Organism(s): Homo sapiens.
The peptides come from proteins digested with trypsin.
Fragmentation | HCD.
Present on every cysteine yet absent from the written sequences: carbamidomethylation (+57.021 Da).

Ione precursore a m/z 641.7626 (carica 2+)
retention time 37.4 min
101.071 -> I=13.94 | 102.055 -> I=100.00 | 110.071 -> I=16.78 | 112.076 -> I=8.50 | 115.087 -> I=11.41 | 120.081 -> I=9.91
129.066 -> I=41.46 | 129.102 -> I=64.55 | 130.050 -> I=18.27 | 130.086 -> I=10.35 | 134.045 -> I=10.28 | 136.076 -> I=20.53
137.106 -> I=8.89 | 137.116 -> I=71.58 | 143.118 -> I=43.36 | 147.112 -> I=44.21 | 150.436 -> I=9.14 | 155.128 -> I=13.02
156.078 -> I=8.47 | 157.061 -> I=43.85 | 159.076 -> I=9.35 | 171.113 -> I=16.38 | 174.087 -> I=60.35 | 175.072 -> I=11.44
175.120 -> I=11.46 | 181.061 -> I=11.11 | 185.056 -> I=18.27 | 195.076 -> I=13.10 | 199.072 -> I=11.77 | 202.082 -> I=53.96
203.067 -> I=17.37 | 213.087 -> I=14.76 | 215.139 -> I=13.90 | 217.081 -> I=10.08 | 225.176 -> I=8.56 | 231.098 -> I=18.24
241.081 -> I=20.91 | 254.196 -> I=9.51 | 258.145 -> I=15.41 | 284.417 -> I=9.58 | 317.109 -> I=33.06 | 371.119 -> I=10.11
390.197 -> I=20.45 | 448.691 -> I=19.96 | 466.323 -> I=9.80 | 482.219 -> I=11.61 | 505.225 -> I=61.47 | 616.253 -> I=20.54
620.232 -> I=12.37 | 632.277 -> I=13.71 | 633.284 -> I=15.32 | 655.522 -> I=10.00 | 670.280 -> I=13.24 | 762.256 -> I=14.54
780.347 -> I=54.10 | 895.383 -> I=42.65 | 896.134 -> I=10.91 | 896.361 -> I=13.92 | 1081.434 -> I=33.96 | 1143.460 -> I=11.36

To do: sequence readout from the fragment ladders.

Since the precursor at m/z 641.7626 has charge 2+, its neutral mass is 1281.511 Da.

y ladder, starting at 19.018 for water plus a proton, read from the C-terminus:
y1 147.112: +128.094 = K
y3 390.197: +243.085 = a gap that may be D + Q, or E + N, or G + W (this step gives no order)
y4 505.225: +115.028 = tentatively D
y5 633.284: +128.059 = Q
y6 780.347: +147.063 = F
y7 895.383: +115.036 = D
y9 1081.434: +186.051 = a gap that may be A + D, or E + G (this step gives no order)
Intact peptide (MH+) less the final y ion: 201.08 = a gap that may be N + S (this step gives no order)

Take a proton (1.007) as the start and read the b series from the N-terminus:
b2 202.082: +201.075 = a gap that may be N + S (this step gives no order)
b3 317.109: +115.027 = D

Across the two ladders, b 317.109 to the complement of y 895.383: 71.03 = A

Together the steps give {201.075}DADFQ{115.028}{243.085}K, with each open stretch written as its mass.

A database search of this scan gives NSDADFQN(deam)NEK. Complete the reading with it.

201.075: NS, 201.075 by calculation
115.028: N(deam), 115.027 by calculation
243.085: NE, 243.086 by calculation
Calculated mass 1281.511 Da; observed 1281.511 Da.

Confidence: fairly confident
Interpreted peaks:
imm(E): 102.055
y_1-H2O: 129.102
y_4: 505.225
a_2: 174.087
y_6: 780.347
b_2: 202.082
y_1: 147.112
y_7: 895.383
y_9: 1081.434
b_3: 317.109
y_5-NH3: 616.253
y_3: 390.197
b_2-NH3: 185.056
y_2-H2O: 258.145
y_5: 633.284
imm(Q): 101.071
y_1-NH3: 130.086
b_4-NH3: 371.119
imm(F): 120.081